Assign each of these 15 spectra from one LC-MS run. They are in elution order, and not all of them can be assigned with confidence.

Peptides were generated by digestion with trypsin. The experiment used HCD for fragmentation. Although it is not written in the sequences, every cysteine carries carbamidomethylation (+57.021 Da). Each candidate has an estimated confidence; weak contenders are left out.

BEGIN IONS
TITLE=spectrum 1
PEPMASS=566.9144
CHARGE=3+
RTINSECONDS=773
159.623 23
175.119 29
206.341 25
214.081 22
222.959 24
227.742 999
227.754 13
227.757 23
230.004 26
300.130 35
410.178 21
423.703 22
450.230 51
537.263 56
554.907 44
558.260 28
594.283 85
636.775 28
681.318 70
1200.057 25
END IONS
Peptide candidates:
1) GGGGAGAGTGGSGSSSGSSTSR, probability 90%
Backbone bonds with an ion: 6 of 21
Observed mass: 1697.721 Da
Residues whose order the peaks leave open: G1-A5, G6-S15, S19-S21
Assigned peaks:
594.28 → y6
681.32 → y7
537.26 → y5
450.23 → y4
300.13 → b5
175.12 → y1
410.18 → b7-18

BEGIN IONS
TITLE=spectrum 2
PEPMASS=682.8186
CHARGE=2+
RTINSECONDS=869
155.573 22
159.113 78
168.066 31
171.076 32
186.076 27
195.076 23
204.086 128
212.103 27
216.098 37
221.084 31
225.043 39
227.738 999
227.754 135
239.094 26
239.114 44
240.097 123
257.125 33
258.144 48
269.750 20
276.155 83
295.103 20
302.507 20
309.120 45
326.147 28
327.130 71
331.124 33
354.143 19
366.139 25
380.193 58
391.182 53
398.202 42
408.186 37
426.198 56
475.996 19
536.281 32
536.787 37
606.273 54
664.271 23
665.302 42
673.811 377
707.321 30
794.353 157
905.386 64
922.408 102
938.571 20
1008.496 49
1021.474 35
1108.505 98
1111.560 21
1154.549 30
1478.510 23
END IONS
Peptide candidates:
1) QQSVQSTSQDEK, probability 99%
Backbone bonds with an ion: 8 of 11
Observed mass: 1363.623 Da
Residues whose order the peaks leave open: S8-Q9, E11-K12
Assigned peaks:
673.81 → parent-18(2+)
794.35 → y7
240.10 → b2-17
922.41 → y8
1108.51 → y10
276.16 → y2
327.13 → b3-17
905.39 → y8-17
426.20 → b4-17
606.27 → y5
391.18 → y3
258.14 → y2-18
239.11 → b2-18
1021.47 → y9
257.13 → b2
331.12 → internal SQD
707.32 → y6
326.15 → b3-18

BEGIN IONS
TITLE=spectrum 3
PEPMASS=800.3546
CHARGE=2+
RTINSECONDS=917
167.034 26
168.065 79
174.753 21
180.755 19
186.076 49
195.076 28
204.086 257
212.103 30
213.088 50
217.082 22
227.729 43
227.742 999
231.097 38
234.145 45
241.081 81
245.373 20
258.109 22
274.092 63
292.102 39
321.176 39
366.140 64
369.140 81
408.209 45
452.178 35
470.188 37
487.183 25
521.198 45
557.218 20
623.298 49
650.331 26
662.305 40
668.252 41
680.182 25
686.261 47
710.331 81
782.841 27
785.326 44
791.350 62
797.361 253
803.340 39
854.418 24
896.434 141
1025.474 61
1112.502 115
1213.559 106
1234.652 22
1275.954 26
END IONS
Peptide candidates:
1) EEQTSEVSSSQSSSK, probability 99%
Backbone bonds with an ion: 10 of 14
Observed mass: 1598.695 Da
Residues whose order the peaks leave open: E1-Q3, S10-Q11, S14-K15
Assigned peaks:
797.36 → y8
896.43 → y9
1112.50 → y11
1213.56 → y12
241.08 → b2-18
710.33 → y7
369.14 → b3-18
791.35 → parent-18(2+)
1025.47 → y10
623.30 → y6
686.26 → b6-18
234.15 → y2
408.21 → y4
785.33 → b7-18
662.31 → y13-18(2+)
321.18 → y3
803.34 → b7
231.10 → a2
470.19 → b4-18
258.11 → internal EQ
217.08 → internal SE
557.22 → b5-18

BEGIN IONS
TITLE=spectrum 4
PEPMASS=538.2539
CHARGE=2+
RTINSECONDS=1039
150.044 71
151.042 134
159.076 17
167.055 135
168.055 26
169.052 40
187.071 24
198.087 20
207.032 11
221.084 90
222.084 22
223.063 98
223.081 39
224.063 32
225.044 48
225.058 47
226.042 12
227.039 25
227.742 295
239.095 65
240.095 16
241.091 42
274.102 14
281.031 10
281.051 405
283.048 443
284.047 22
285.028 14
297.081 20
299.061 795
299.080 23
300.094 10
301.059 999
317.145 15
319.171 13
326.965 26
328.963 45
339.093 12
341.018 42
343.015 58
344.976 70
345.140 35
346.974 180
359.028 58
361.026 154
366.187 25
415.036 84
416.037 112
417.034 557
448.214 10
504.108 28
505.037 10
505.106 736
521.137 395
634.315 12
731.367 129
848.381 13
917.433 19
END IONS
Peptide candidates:
1) ASGEPSVESGR, probability 90%
Backbone bonds with an ion: 5 of 10
Observed mass: 1074.493 Da
Residues whose order the peaks leave open: A1-S2, G3-E4, S6-V7, S9-R11
Assigned peaks:
731.37 → y7
345.14 → b4
366.19 → y7(2+)
198.09 → b3-18
917.43 → y9
159.08 → b2
317.15 → a4
319.17 → y3
634.32 → y6
448.21 → y4

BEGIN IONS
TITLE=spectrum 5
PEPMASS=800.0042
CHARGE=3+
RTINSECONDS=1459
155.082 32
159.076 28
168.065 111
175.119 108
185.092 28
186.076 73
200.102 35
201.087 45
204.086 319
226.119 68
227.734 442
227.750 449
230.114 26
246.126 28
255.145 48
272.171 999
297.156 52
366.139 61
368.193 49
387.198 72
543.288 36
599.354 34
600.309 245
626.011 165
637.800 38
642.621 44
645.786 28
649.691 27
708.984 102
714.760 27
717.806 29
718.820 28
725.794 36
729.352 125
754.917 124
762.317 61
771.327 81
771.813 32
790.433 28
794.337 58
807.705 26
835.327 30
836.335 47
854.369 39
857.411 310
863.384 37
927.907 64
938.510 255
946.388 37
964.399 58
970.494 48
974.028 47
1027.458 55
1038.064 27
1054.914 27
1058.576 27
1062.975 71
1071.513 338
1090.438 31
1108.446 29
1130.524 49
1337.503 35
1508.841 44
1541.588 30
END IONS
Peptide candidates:
1) GATGGSSSSGSGAGSCCLGAEGGVDPR, probability 99%
Backbone bonds with an ion: 13 of 26
Observed mass: 2396.991 Da
Residues whose order the peaks leave open: G1-T3, G4-S11, G12-A13, G14-S15, G19-A20, G23-V24
Assigned peaks:
272.17 → y2
857.41 → y9
600.31 → y6
729.35 → y7
175.12 → y1
387.20 → y3
964.40 → b13
1130.52 → y11
970.49 → y10
255.15 → y2-17
836.34 → b11
946.39 → b13-18
543.29 → y5
1090.44 → b15-18
1541.59 → b18
717.81 → y14(2+)
1108.45 → b15
645.79 → y12(2+)
230.11 → b3

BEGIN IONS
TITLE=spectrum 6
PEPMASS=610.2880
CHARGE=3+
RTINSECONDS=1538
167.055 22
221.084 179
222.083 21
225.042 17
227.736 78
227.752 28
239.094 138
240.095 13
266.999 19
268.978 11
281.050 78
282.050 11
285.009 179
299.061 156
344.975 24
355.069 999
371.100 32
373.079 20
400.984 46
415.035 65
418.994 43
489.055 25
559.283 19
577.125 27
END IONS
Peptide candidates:
1) QSPGPCGSEVATVPETGR, probability 60%
Observed mass: 1827.842 Da
Assigned peaks:
559.28 → y5

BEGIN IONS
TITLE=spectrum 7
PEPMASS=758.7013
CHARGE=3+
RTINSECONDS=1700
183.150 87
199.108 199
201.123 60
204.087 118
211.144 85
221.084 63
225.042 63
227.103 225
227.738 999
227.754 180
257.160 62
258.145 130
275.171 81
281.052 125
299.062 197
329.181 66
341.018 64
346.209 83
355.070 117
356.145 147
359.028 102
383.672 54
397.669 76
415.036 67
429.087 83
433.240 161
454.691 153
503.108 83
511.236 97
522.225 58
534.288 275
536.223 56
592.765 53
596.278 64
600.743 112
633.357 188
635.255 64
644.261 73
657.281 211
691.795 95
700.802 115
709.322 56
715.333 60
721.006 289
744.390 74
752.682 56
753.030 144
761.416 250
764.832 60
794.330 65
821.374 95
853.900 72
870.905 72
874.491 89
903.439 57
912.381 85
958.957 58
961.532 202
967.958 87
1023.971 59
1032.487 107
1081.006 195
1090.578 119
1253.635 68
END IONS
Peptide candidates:
1) IPEEVSDHNYESIQVTSAQK, probability 99%
Backbone bonds with an ion: 15 of 19
Observed mass: 2273.082 Da
Residues whose order the peaks leave open: S6-N9, Q19-K20
Assigned peaks:
721.01 → y19(3+)
534.29 → y5
761.42 → y7
227.10 → internal PE
657.28 → b11(2+)
961.53 → y9
199.11 → internal PE-28
1081.01 → y19(2+)
633.36 → y6
433.24 → y4
356.15 → internal PEE
753.03 → parent-17(3+)
258.15 → y2-17
1090.58 → y10
700.80 → b12(2+)
1032.49 → y18(2+)
511.24 → b9(2+)
691.80 → b12-18(2+)
821.37 → b14(2+)
967.96 → y17(2+)
183.15 → a2
211.14 → b2
346.21 → y3
275.17 → y2
744.39 → y7-17
870.91 → b15(2+)
853.90 → y15(2+)
1253.64 → y11
329.18 → y3-17
257.16 → y2-18
201.12 → internal SI
1023.97 → y18-17(2+)
958.96 → y17-18(2+)
903.44 → y16(2+)
592.77 → b10(2+)

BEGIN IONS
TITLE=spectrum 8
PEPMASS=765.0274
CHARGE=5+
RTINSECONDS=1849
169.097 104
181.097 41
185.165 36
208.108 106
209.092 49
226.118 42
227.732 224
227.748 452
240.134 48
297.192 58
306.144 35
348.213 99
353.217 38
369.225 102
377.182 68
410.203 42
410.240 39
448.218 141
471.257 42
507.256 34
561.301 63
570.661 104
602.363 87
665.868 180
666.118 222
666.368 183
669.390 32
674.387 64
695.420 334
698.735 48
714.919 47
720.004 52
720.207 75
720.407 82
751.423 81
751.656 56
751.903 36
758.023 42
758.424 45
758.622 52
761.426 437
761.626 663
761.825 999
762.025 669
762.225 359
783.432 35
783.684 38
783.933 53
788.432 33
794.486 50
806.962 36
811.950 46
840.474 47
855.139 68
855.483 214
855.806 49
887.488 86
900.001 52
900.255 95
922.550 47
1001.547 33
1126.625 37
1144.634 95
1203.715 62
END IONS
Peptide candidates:
1) QPPAALIKPASSPPSQSASPAKPPSPGAPALQVPTKPPR, probability 90%
Backbone bonds with an ion: 13 of 38
Observed mass: 3820.101 Da
Residues whose order the peaks leave open: Q1-P2, P3-K8, P9-S12, P14-S19, P20-K22, P24-S25, P26-A28, P29-L31, P34-K36, P37-R39
Assigned peaks:
761.83 → parent-17(5+) M+1
762.03 → parent-17(5+) M+2
761.63 → parent-17(5+)
761.43 → parent-18(5+)
762.23 → parent-17(5+) M+3
695.42 → y6
855.48 → y17(2+)
448.22 → b5-17
208.11 → b2-18
169.10 → internal PA
570.66 → y17(3+)
369.23 → y3
348.21 → y6(2+)
1144.63 → b12-17
602.36 → y11(2+)
887.49 → y27(3+)
720.41 → y37(5+) M+2
720.21 → y37(5+) M+1
855.14 → y26(3+)
377.18 → b4-17
674.39 → b7-17
561.30 → b6-17
1203.72 → y11
297.19 → internal KPA
720.00 → y37(5+)
794.49 → y7
209.09 → b2-17
240.13 → internal PAA
714.92 → y14(2+)
922.55 → y8
410.20 → internal PPSQ
226.12 → b2
410.24 → internal KPPS
353.22 → internal PAAL
806.96 → y16(2+)
306.14 → b3-17
507.26 → internal PPSPGA
1001.55 → y31(3+)
669.39 → y20(3+)

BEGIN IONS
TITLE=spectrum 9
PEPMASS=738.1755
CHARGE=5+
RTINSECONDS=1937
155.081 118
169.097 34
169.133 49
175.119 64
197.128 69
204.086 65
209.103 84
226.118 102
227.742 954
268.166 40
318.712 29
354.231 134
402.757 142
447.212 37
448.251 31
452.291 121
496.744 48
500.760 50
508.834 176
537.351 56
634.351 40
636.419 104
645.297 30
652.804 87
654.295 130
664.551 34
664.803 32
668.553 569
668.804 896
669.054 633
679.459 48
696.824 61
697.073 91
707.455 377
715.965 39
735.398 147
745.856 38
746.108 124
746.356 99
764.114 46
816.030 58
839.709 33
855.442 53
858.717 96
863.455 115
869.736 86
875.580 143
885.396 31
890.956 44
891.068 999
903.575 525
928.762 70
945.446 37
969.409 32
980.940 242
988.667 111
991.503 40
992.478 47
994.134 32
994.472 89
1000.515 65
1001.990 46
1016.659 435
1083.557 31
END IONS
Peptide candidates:
1) RPGIIVAPVLPGAYQQSHSQGYGYM[Oxidation]HQTSVSSVR, probability 90%
Backbone bonds with an ion: 15 of 33
Observed mass: 3685.841 Da
Residues whose order the peaks leave open: R1-I5, Y14-M25, S29-V30, S31-V33
Assigned peaks:
891.07 → y24(3+)
903.58 → b9
1016.66 → b10
707.46 → b7
508.83 → b10(2+)
735.40 → y7
875.58 → a9
402.76 → b8(2+)
354.23 → b7(2+)
452.29 → b9(2+)
155.08 → internal PG
863.46 → y8
988.67 → a10
636.42 → b6
226.12 → internal PGA
858.72 → y23(3+)
994.47 → y27(3+) M+1
928.76 → y25(3+)
197.13 → internal PV
1000.52 → y9
175.12 → y1
816.03 → y21(3+)
537.35 → b5
500.76 → y9(2+)
169.13 → internal PV-28
679.46 → a7
268.17 → internal PGI
634.35 → y6
169.10 → internal AP
839.71 → y22(3+)
994.13 → y27(3+)
1083.56 → y10-64
448.25 → y4
645.30 → internal PGAYQQ
318.71 → b6(2+)

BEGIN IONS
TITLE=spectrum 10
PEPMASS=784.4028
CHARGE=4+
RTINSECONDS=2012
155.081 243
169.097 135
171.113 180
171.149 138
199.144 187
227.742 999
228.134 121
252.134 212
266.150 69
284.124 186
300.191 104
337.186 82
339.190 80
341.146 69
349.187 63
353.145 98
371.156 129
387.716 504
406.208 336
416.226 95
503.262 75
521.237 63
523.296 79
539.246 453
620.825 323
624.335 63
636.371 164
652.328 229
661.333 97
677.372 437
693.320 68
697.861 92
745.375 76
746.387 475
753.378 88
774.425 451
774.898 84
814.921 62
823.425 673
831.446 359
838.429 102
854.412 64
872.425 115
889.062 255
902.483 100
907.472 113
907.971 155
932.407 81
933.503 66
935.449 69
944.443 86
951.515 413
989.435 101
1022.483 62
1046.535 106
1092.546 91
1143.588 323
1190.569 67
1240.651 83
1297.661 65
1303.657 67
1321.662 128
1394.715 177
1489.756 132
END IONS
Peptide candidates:
1) VVTPPAASDIPADSPAPGPPGPPGSAGPPGPPGPR, probability 99%
Backbone bonds with an ion: 19 of 34
Observed mass: 3133.582 Da
Residues whose order the peaks leave open: P4-A7, S8-D9, P11-S14, P15-A16, G24-S25, P29-G30, P31-R35
Assigned peaks:
823.43 → y19(2+)
387.72 → y8(2+)
746.39 → y17(2+)
539.25 → internal PPAASD
774.43 → y8
677.37 → y7
951.52 → b10
831.45 → y9
406.21 → internal PGPPG
1143.59 → y13
620.83 → y14(2+)
155.08 → internal PG
252.13 → internal PGP
199.14 → b2
284.12 → internal PAD
1394.72 → y16
636.37 → b7
907.97 → y21(2+) M+1
171.15 → a2
169.10 → internal PA
1489.76 → b16
371.16 → internal PADS
1321.66 → b14
907.47 → y21(2+)
1046.54 → y12
300.19 → b3
838.43 → b9
902.48 → y10
416.23 → y9(2+)
697.86 → y16(2+)
1092.55 → y25(2+)
774.90 → y18(2+)
1240.65 → y14
337.19 → internal PPAA
339.19 → y7(2+)
523.30 → y5
503.26 → internal PGPPGP
266.15 → internal PPA
1303.66 → b14-18
933.50 → b10-18
1297.66 → y15
349.19 → internal PGPP

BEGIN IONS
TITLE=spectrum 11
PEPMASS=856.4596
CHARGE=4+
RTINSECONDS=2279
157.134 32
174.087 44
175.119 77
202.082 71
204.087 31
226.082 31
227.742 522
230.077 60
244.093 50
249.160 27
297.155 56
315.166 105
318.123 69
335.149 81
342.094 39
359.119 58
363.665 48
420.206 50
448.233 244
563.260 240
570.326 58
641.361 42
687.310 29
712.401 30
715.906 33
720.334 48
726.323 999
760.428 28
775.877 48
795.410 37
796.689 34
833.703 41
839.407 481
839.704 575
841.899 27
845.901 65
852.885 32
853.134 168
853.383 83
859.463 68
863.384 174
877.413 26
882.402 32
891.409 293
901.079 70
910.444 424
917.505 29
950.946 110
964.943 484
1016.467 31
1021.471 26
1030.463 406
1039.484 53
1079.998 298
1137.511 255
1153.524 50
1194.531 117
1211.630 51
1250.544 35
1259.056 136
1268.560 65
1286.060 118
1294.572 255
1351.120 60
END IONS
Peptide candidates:
1) KPPPGSLAVTTVGATAAGSGLPTGSTSSIFAAPGATPK, probability 55%
Observed mass: 3421.809 Da
Assigned peaks:
859.46 → y9
570.33 → y6
641.36 → y7
795.41 → y17(2+)
715.91 → b16-18(2+)
712.40 → y8
917.51 → b21(2+)
760.43 → b17(2+)

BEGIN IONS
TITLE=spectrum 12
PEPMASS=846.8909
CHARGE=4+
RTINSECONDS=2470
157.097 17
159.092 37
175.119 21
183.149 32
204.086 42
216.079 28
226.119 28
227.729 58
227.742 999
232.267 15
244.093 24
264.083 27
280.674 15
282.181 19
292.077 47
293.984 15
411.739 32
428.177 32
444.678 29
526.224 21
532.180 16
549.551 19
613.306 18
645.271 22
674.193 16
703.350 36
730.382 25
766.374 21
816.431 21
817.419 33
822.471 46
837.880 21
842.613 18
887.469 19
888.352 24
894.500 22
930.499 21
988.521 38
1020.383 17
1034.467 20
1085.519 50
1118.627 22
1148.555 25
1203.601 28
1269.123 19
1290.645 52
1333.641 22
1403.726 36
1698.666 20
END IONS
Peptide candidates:
1) CDQQIQDMPVPQSDPQLAWGCISGLQQER, probability 90%
Backbone bonds with an ion: 9 of 28
Observed mass: 3383.534 Da
Residues whose order the peaks leave open: C1-Q4, Q6-D7, M8-V10, P11-A18, W19-C21, G24-E28
Assigned peaks:
1085.52 → y19(2+)
159.09 → immonium W
817.42 → y7
730.38 → y6
888.35 → b7
1333.64 → y11
645.27 → b5
175.12 → y1
930.50 → y8
532.18 → b4

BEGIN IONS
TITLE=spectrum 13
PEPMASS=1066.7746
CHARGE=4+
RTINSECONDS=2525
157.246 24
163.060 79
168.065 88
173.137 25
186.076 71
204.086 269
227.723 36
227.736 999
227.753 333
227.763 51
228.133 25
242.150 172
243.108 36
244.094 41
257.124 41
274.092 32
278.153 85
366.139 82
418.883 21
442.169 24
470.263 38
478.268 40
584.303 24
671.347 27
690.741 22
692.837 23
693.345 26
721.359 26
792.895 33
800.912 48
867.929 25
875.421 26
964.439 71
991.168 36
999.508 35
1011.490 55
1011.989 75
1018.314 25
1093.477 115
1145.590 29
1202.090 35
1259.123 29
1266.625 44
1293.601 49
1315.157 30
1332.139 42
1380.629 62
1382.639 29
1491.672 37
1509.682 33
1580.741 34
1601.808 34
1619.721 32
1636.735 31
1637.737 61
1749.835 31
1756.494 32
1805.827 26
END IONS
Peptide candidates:
1) LQVENSTLNSQSTSLMNQNAQLLIQQSSLENENESIMK, probability 90%
Backbone bonds with an ion: 13 of 37
Observed mass: 4263.069 Da
Residues whose order the peaks leave open: L1-Q2, V3-E4, S6-N9, S10-L23, S28-L29, N31-E32, N33-E34, S35-I36, M37-K38
Assigned peaks:
242.15 → b2
1093.48 → y9
278.15 → y2
964.44 → y8
1380.63 → y12
1293.60 → y11
478.27 → y4
470.26 → b4
1491.67 → y13-17
999.51 → b9
1619.72 → y14-17
1749.84 → y15
1636.74 → y14
721.36 → y6
875.42 → y15(2+)
584.30 → b5

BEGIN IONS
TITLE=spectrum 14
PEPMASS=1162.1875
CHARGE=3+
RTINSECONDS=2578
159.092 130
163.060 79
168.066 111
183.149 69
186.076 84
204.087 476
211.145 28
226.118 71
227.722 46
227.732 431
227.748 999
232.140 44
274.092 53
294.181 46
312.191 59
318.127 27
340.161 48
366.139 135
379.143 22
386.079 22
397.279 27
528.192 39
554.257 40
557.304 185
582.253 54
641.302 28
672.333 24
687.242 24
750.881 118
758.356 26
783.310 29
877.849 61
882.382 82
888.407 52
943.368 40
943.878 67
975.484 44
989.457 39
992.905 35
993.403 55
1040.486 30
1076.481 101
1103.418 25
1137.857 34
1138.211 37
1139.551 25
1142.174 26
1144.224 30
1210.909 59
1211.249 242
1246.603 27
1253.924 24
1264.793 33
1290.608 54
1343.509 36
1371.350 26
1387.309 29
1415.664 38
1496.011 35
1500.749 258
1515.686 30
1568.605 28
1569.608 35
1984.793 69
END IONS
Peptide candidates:
1) FCASGPYVGEDCPQWMVPITISTSEDPNQAK, probability 90%
Backbone bonds with an ion: 12 of 30
Observed mass: 3483.541 Da
Residues whose order the peaks leave open: F1-A3, S4-Y7, G9-C12, P13-Q14, W15-V17, P18-I19, T20-I21, S24-E25, P27-K31
Assigned peaks:
1500.75 → y14
557.30 → y5
159.09 → immonium W
750.88 → y14(2+)
1076.48 → y10
882.38 → b8
1984.79 → b17
312.19 → internal PIT
1290.61 → y12
888.41 → y8
340.16 → internal PNQ
294.18 → internal PIT-18
989.46 → y9
1343.51 → b12
1569.61 → b14 M+1
783.31 → b7
1568.61 → b14
318.13 → internal TSE
672.33 → y6
379.14 → b3

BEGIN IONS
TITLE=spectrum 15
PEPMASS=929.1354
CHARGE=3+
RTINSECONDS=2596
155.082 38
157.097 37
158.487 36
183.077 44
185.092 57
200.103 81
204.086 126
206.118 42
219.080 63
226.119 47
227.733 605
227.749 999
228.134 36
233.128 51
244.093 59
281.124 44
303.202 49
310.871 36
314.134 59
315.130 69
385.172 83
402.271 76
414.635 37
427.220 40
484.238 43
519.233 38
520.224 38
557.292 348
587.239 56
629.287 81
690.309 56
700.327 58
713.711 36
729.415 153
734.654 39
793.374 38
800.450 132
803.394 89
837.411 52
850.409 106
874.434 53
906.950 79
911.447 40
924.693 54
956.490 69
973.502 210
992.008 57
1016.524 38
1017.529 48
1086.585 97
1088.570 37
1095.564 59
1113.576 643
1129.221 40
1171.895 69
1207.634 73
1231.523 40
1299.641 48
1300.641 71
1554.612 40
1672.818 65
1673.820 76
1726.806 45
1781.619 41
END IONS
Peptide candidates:
1) GDGPYSLIAVINSAQDAPSEAPTEVGVK, probability 90%
Backbone bonds with an ion: 12 of 27
Observed mass: 2784.384 Da
Residues whose order the peaks leave open: G1-L7, N12-Q15, D16-A17, S19-E20, P22-E24, G26-K28
Assigned peaks:
1113.58 → y11
557.29 → y11(2+)
973.50 → b10
729.42 → y7
800.45 → y8
850.41 → y17(2+)
1086.59 → b11
803.39 → b8
385.17 → internal APSE
906.95 → y18(2+)
402.27 → y4
1673.82 → b17 M+1
1300.64 → y13 M+1
315.13 → internal AQD
956.49 → y19(2+)
1672.82 → b17
1095.56 → y11-18
314.13 → internal PSE
992.01 → y20(2+)
690.31 → b7
874.43 → b9
303.20 → y3
1017.53 → y10 M+1
1299.64 → y13
484.24 → internal PTEVG
427.22 → internal PTEV
1016.52 → y10